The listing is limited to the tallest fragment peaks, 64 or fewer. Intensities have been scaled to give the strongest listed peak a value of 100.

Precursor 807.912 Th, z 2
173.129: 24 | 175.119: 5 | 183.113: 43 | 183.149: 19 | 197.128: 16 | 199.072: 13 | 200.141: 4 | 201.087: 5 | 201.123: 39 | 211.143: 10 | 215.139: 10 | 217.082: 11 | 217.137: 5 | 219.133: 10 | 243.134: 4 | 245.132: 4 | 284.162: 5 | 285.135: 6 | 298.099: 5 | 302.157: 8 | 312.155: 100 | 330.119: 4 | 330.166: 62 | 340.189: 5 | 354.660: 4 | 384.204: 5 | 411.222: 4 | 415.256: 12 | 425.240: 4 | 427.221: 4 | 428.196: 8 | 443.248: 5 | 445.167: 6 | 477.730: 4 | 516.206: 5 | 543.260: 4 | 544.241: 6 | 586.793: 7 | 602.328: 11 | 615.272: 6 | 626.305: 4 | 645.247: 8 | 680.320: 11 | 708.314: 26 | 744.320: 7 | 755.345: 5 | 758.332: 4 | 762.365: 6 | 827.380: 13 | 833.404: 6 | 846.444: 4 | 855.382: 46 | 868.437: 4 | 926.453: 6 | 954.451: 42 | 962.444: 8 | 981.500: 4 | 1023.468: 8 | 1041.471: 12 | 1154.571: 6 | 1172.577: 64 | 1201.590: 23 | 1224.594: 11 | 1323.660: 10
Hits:
#1 LSEIPIEAC(cam)HFVSL (high)
Cleavages seen: 8 of 13
Species: Homo sapiens
Assignments:
173.129: 24 [a2+] | 175.119: 5 [?] | 183.113: 43 [b2-H2O+] | 183.149: 19 [int IP-CO] | 197.128: 16 [?] | 199.072: 13 [int SE-H2O] | 200.141: 4 [?] | 201.087: 5 [int EA] | 201.123: 39 [b2+] | 211.143: 10 [int IP] | 215.139: 10 [int EI-CO] | 217.082: 11 [int SE] | 217.137: 5 [?] | 219.133: 10 [y2+] | 243.134: 4 [int EI] | 245.132: 4 [?] | 284.162: 5 [?] | 285.135: 6 [int HF] | 298.099: 5 [int C(cam)H] | 302.157: 8 [?] | 312.155: 100 [b3-H2O+] | 330.119: 4 [?] | 330.166: 62 [b3+] | 340.189: 5 [int EIP] | 354.660: 4 [?] | 384.204: 5 [int HFV] | 411.222: 4 [int PIEA] | 415.256: 12 [a4+] | 425.240: 4 [b4-H2O+] | 427.221: 4 [int SEIP] | 428.196: 8 [?] | 443.248: 5 [b4+] | 445.167: 6 [int C(cam)HF] | 477.730: 4 [?] | 516.206: 5 [int AC(cam)HF] | 543.260: 4 [?] | 544.241: 6 [?] | 586.793: 7 [y10++] | 602.328: 11 [y5+] | 615.272: 6 [?] | 626.305: 4 [?] | 645.247: 8 [?] | 680.320: 11 [?] | 708.314: 26 [int PIEAC(cam)H] | 744.320: 7 [?] | 755.345: 5 [?] | 758.332: 4 [?] | 762.365: 6 [y6+] | 827.380: 13 [?] | 833.404: 6 [y7+] | 846.444: 4 [?] | 855.382: 46 [?] | 868.437: 4 [?] | 926.453: 6 [?] | 954.451: 42 [?] | 962.444: 8 [y8+] | 981.500: 4 [?] | 1023.468: 8 [?] | 1041.471: 12 [?] | 1154.571: 6 [y10-H2O+] | 1172.577: 64 [y10+] | 1201.590: 23 [?] | 1224.594: 11 [?] | 1323.660: 10 [?]

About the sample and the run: Sample organism: Homo sapiens. Experimental condition: strain: HEK293T; material: cells; genotype: overexpression of GFP-USF2; treatment: GFP-Trap pull-down (bait GFP-USF2); extract: GFP-Trap eluate. Protein digestion was performed with trypsin. Instrument: Orbitrap Exploris 240; fragmentation: HCD.